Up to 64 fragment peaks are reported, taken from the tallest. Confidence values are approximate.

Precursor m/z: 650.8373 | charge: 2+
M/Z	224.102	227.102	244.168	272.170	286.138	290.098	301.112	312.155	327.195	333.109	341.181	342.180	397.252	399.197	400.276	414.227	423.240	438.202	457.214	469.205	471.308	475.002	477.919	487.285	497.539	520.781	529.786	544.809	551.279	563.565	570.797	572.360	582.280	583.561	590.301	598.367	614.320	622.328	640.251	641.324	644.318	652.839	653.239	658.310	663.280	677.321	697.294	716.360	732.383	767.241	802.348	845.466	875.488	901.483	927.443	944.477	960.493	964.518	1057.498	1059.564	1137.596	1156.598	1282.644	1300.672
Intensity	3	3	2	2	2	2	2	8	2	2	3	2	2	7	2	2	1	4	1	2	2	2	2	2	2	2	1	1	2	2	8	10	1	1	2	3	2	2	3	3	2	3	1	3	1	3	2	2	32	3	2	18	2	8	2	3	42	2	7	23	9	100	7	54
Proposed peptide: GSPVDIC(cam)TAKPR (prob. 0.99)
Mods: carbamidomethylation on C7
Chemical formula: C54H93N17O18S
Monoisotopic mass: 1299.6605 Da
Explained intensity: 70%
Source protein: Antithrombin-III (SERPINC1, P01008)
Location: 34-45
Taxon: Homo sapiens
Observed mass: 1299.660 Da
Cleavage: one end was not made by the enzyme
Order taken from the database: A9-K10, P11-R12
Peak annotations: 272.170 is y2; 471.308 is y4; 572.360 is y5; 732.383 is y6; 845.466 is y7; 423.240 is y7^2; 960.493 is y8; 1059.564 is y9; 1156.598 is y10; 622.328 is y11^2; 341.181 is b4; 414.227 is y7-18^2; 224.102 is b3-18; 438.202 is b5-18; 551.279 is b6-18; 1300.672 is parent; 312.155 is int. PVD

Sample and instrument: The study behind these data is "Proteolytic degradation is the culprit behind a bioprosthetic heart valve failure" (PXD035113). Sample origin: Homo sapiens. Digestion was done with trypsin. For these measurements the instrument was maXis.